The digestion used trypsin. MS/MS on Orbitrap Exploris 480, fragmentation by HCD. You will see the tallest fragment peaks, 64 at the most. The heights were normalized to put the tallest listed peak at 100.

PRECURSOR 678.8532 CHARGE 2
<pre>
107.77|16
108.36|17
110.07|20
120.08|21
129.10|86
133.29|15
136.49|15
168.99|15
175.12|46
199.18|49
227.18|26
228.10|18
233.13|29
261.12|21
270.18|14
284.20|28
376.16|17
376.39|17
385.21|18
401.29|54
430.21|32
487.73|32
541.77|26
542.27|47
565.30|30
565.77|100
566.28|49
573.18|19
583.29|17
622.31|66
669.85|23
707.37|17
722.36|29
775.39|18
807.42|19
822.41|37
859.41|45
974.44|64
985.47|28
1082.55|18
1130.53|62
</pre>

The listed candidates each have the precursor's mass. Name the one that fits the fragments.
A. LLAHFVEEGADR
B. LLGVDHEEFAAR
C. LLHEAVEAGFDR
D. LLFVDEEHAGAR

(B)

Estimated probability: 0.99
Fragment matches: 110.07 = imm(H), 120.08 = imm(F), 175.12 = y1, 199.18 = a2, 227.18 = b2, 270.18 = internal-LGV, 284.20 = b3, 430.21 = y7(2+), 487.73 = y8(2+), 565.77 = y10(2+), 622.31 = y11(2+), 669.85 = precursor-H2O(2+), 722.36 = y6, 859.41 = y7, 974.44 = y8, 1130.53 = y10